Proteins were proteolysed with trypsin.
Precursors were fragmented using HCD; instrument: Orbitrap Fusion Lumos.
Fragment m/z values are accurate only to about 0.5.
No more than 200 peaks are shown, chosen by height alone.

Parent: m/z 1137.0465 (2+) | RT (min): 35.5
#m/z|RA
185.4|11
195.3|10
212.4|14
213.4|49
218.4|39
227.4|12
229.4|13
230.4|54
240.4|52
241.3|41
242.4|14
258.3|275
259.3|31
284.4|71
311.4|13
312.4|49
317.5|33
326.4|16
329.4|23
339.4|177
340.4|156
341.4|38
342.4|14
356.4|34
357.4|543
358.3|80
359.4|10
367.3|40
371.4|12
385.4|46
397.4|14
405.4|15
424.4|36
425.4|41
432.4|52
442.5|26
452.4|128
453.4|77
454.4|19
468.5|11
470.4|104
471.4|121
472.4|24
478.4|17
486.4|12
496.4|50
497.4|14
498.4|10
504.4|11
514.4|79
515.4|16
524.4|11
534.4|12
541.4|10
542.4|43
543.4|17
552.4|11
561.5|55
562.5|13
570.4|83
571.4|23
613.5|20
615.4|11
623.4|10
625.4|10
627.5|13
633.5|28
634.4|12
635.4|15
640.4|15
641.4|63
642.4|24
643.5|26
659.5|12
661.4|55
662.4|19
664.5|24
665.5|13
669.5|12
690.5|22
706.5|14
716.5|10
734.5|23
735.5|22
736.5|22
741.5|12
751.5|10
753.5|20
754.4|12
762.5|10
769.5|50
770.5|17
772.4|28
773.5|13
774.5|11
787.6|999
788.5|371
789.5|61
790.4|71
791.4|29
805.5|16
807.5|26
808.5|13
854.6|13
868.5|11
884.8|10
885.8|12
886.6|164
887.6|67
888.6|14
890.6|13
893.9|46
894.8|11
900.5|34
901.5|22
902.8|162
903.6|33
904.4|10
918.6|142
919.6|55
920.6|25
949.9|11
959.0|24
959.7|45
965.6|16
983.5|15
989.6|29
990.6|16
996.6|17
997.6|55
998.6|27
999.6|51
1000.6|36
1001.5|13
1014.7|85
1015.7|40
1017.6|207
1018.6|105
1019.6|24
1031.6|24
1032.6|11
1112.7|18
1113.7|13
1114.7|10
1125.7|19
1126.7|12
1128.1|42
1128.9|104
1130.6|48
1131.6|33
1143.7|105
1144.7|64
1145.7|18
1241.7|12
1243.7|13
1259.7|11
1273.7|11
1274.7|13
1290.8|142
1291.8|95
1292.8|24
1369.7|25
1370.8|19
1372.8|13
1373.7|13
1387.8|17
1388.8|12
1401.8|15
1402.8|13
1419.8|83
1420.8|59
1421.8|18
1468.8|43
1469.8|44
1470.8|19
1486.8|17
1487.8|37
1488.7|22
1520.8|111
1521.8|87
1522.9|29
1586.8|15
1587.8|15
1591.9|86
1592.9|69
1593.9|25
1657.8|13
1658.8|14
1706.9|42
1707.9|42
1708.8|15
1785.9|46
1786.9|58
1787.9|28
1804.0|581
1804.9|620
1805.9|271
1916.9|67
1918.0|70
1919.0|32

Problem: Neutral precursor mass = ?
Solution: Multiplying (m/z − 1.00728) by 2 gives a neutral mass of 2272.078 Da.

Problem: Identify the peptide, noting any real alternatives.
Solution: QEVLPDATEFEQVPEEDVAK
Assignment confidence: confident

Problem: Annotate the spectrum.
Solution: [(218.4, "y2"), (317.5, "y3"), (432.4, "y4"), (561.5, "y5"), (690.5, "y6"), (787.6, "y7"), (886.6, "y8"), (1014.7, "y9"), (1143.7, "y10"), (1290.8, "y11"), (1419.8, "y12"), (1520.8, "y13"), (1591.9, "y14"), (1706.9, "y15"), (1804.0, "y16"), (902.8, "y16^2"), (258.3, "b2"), (357.4, "b3"), (470.4, "b4"), (1130.6, "b10"), (769.5, "y7-H2O"), (997.6, "y9-NH3"), (1785.9, "y16-H2O"), (1786.9, "y16-NH3"), (240.4, "b2-H2O"), (339.4, "b3-H2O"), (452.4, "b4-H2O"), (664.5, "b6-H2O"), (736.5, "b7-NH3"), (1369.7, "b12-H2O"), (1468.8, "b13-H2O"), (1469.8, "b13-NH3"), (230.4, "a2"), (329.4, "a3"), (442.5, "a4"), (358.3, "b3 M+1"), (562.5, "y5 M+1"), (788.5, "y7 M+1"), (887.6, "y8 M+1"), (998.6, "y9-NH3 M+1"), (1015.7, "y9 M+1"), (1131.6, "b10 M+1"), (1144.7, "y10 M+1"), (1291.8, "y11 M+1"), (1420.8, "y12 M+1"), (1470.8, "b13-NH3 M+1"), (1521.8, "y13 M+1"), (1592.9, "y14 M+1"), (1707.9, "y15 M+1"), (1787.9, "y16-NH3 M+1"), (1804.9, "y16 M+1")]